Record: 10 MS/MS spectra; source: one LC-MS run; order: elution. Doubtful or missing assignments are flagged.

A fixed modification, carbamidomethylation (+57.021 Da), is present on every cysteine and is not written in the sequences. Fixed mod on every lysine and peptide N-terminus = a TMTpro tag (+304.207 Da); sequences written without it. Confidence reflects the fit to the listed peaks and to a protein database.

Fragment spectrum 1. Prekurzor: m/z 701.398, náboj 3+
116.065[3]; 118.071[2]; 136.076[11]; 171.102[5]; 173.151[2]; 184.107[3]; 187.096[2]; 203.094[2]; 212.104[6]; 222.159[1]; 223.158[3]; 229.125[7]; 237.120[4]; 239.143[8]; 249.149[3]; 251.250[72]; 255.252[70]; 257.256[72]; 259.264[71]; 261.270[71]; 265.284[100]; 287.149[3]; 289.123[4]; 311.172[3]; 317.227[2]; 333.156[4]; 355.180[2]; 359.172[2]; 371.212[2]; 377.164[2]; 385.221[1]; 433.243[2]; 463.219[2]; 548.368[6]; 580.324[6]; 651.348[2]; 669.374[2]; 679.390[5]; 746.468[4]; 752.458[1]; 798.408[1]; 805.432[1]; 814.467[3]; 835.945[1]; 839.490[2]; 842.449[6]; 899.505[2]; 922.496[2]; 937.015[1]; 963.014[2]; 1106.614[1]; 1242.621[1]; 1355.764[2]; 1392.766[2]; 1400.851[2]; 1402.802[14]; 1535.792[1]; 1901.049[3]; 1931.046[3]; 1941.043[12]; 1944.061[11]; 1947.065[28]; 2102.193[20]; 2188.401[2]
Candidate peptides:
  STSVYPNFRPTPK | 0.90
Assignments: 548.37 [y2], 746.47 [y4], 580.32 [b3], 679.39 [b4], 842.45 [b5], 136.08 [imm. Y]

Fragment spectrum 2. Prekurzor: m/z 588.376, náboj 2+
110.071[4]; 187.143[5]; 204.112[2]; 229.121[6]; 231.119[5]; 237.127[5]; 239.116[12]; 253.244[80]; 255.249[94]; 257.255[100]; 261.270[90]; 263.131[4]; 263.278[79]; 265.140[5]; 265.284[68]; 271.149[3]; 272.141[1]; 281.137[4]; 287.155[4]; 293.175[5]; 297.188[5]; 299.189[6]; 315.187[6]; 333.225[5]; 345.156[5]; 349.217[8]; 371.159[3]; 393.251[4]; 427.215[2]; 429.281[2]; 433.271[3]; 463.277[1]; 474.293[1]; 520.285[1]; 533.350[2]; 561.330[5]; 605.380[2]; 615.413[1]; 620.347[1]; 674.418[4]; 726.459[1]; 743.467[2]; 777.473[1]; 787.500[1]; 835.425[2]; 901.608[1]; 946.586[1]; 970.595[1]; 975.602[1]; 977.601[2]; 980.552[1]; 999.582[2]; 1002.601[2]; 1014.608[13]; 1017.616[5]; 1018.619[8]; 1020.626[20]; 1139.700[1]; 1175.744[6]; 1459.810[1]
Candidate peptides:
  QQLLTLR | 0.85
Assignments: 615.41 [y5], 743.47 [y6], 433.27 [b1], 561.33 [b2], 674.42 [b3], 787.50 [b4], 726.46 [y6-NH3], 1175.74 [precursor]

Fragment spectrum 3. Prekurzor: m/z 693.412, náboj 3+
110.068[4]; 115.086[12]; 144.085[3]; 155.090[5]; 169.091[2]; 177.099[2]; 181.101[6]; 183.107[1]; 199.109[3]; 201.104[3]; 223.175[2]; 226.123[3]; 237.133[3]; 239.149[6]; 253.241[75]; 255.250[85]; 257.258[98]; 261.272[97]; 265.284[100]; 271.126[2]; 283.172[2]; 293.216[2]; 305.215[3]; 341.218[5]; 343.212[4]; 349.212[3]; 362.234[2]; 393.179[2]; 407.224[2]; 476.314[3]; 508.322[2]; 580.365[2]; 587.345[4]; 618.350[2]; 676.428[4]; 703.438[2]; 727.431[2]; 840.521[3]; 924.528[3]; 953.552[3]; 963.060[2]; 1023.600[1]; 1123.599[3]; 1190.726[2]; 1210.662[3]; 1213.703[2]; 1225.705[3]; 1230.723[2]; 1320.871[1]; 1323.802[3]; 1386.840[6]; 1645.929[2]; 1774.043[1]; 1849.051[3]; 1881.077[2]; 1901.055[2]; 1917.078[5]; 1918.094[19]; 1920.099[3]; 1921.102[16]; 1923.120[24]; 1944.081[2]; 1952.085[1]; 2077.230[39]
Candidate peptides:
  GPQPTRPTVLFEK | 0.90
Assignments: 580.37 [y2], 727.43 [y3], 840.52 [y4], 362.23 [b1], 587.35 [b3], 1023.60 [y6-NH3], 924.53 [b6-NH3], 305.22 [whole tag]

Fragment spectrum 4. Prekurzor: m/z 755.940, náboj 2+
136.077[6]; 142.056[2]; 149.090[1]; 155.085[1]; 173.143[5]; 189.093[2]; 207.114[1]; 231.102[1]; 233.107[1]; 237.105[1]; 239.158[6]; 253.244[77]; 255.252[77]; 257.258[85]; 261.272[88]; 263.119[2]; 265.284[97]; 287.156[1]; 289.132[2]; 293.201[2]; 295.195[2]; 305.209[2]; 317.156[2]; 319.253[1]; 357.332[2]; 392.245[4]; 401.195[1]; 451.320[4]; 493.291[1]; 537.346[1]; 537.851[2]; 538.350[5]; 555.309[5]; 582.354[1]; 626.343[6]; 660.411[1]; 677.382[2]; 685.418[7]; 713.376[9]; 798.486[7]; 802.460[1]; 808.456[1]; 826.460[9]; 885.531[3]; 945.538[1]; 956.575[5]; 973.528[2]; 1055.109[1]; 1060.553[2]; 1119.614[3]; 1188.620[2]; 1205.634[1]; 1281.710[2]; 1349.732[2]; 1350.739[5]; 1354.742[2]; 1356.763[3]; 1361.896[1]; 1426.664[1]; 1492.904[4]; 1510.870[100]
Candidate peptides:
  SYASLFSK | 0.90
Assignments: 451.32 [y1], 538.35 [y2], 685.42 [y3], 885.53 [y5], 956.58 [y6], 392.25 [b1], 555.31 [b2], 626.34 [b3], 713.38 [b4], 826.46 [b5], 973.53 [b6], 1060.55 [b7], 808.46 [b5-H2O], 945.54 [a6], 1510.87 [precursor], 136.08 [imm. Y]

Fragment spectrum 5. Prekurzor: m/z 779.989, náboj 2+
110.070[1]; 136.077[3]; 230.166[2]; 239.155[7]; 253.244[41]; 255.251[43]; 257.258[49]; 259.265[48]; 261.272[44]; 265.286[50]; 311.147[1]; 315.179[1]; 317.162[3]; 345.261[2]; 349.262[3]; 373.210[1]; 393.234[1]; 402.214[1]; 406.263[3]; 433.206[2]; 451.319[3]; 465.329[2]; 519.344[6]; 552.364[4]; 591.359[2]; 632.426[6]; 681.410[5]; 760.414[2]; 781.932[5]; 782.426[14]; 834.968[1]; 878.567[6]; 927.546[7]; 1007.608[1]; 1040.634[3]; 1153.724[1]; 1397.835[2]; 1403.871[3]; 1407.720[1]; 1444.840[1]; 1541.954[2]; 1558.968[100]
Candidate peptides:
  TIIFVETK | 0.90
Assignments: 451.32 [y1], 552.36 [y2], 681.41 [y3], 927.55 [y5], 1040.63 [y6], 1153.72 [y7], 406.26 [b1], 519.34 [b2], 632.43 [b3], 878.57 [b5], 1007.61 [b6], 1558.97 [precursor]

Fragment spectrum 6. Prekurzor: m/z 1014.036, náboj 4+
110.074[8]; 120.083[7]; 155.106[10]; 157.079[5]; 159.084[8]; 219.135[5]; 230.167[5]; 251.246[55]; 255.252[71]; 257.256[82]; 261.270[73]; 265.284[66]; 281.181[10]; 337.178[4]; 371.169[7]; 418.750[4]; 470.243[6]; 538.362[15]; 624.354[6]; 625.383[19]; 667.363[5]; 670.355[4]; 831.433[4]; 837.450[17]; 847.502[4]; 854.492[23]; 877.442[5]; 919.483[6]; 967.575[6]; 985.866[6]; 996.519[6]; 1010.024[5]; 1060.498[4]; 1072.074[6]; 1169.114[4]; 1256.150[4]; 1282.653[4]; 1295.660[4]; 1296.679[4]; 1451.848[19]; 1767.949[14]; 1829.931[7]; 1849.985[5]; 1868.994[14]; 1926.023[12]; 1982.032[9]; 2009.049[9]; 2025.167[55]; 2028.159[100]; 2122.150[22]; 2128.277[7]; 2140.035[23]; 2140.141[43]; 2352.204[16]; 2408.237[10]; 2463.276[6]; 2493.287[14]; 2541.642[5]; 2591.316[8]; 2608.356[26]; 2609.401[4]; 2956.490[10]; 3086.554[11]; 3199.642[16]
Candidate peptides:
  KGDIVHCWYTGTLPDGTVFDTNIQTSSK | 0.90
Assignments: 625.38 [y3], 854.49 [y5], 967.58 [y6], 1767.95 [b9], 1868.99 [b10], 1926.02 [b11], 2140.14 [b13], 2352.20 [b15], 919.48 [b19 3+], 3086.55 [b22], 3199.64 [b23], 2009.05 [b12-H2O], 2122.15 [b13-H2O], 2493.29 [b17-NH3], 1296.68 [b18-NH3 2+], 110.07 [imm. H], 120.08 [imm. F]

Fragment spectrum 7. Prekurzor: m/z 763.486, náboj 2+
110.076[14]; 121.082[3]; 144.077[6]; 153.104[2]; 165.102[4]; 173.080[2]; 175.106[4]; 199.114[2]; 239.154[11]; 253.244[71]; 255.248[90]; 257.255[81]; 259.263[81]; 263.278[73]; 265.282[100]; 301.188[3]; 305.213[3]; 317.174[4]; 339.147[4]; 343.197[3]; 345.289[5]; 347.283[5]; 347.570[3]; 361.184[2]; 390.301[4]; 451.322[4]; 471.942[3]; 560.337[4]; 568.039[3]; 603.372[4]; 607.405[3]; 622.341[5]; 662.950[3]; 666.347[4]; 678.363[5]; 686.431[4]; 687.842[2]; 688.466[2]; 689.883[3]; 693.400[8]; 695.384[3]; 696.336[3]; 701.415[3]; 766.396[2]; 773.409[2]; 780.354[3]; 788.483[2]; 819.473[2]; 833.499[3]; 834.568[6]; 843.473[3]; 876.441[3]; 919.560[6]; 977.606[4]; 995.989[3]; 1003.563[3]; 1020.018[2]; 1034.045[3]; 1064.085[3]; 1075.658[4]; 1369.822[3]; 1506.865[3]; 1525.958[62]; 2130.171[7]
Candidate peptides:
  LMGSILGVK | 0.85
Assignments: 451.32 [y1], 607.41 [y3], 693.40 [b4], 919.56 [b6], 1075.66 [b8], 390.30 [a1], 305.21 [whole tag]

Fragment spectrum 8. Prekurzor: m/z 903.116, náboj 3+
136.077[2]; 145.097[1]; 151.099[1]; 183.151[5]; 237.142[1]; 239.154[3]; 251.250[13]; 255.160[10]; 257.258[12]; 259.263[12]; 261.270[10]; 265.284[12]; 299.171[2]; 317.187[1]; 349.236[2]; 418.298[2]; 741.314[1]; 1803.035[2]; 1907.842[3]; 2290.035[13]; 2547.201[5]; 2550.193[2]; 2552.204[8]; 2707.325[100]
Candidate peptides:
  LPIGDVATQYFADRDMFCAGR | 0.60
Assignments: 741.31 [y6], 1907.84 [y16], 2290.04 [y20], 418.30 [b1], 2707.33 [precursor], 136.08 [imm. Y]

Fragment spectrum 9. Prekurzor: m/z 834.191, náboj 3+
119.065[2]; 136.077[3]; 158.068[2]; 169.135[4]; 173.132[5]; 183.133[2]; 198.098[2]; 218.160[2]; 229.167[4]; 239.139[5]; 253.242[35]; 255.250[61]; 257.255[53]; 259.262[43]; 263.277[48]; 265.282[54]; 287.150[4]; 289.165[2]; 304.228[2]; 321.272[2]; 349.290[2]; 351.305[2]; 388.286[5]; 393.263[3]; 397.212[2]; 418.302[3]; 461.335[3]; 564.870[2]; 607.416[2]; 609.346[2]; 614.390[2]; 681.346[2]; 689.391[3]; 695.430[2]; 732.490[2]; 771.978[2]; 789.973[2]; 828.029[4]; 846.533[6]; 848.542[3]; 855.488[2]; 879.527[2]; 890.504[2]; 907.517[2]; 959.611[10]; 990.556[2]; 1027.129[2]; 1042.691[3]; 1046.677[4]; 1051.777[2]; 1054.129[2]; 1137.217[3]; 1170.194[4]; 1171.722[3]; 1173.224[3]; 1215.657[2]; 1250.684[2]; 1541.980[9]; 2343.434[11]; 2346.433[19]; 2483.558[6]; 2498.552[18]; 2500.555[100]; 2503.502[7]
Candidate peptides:
  IISLDLPVAEVYKK | 0.90
Assignments: 1046.68 [y3], 1541.98 [y8], 828.03 [y9 2+], 418.30 [b1], 846.53 [b5], 959.61 [b6], 564.87 [y4-NH3 2+], 136.08 [imm. Y]

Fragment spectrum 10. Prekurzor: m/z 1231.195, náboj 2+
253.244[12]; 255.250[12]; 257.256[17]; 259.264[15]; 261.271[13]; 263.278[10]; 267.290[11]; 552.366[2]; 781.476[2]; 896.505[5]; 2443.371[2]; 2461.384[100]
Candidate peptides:
  VTLYDPMSGILTSVQTK | 0.60
Assignments: 552.37 [y2], 781.48 [b4], 896.51 [b5], 2461.38 [precursor]

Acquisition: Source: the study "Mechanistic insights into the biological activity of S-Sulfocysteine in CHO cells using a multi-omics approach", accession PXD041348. Biological source: Cricetulus griseus. Sample conditions: run type: fraction series; strain: CHO-K1 GS; material: cells; extract: tryptic peptides, high pH reversed-phase fraction; fraction: fraction 4. Proteins were cut into peptides with trypsin. For these measurements the instrument was timsTOF Pro.